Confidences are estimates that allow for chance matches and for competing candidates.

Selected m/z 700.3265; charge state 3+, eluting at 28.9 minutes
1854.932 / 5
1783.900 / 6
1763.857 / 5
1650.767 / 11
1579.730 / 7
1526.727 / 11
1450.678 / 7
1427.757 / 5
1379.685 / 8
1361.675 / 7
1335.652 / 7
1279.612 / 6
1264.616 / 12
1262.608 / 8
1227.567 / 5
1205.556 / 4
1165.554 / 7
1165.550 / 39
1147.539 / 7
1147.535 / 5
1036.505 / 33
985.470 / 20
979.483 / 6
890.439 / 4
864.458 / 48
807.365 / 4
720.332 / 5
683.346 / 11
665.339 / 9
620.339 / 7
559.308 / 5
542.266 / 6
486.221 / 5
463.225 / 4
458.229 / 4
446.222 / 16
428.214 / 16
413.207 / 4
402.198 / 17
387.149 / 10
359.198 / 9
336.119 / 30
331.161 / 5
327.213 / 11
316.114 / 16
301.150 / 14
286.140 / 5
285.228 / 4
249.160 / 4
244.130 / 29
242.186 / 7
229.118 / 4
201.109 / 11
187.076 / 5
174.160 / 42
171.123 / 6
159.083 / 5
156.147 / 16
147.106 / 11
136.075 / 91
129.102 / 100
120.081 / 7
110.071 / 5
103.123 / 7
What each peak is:
110.071: H immonium
129.102: y1-H2O
136.075: Y immonium
229.118: int VE
244.130: y2-H2O
286.140: int DAV
316.114: int AED
336.119: b3
359.198: y3
387.149: int AEDA
413.207: int ISPD
428.214: y4-H2O
446.222: y4
559.308: y5
864.458: y8
979.483: y9
1036.505: y10
1147.539: y11-H2O
1165.550: y11
1264.616: y12
1335.652: y13
1450.678: y14
1579.730: y15
1650.767: y16
1763.857: y17
What it could be:
* DGYLAEDAVEGDPAHISPDK 0.99
Mods: none | Formula: C90H135N23O35 | Calculated mass: 2097.9491 Da | Mass error: +4.1 ppm | Intensity explained: 61% | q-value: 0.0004 | Stretches of unproven order: D1-Y3, P13-H15, P18-K20

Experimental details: Digestion protease: trypsin.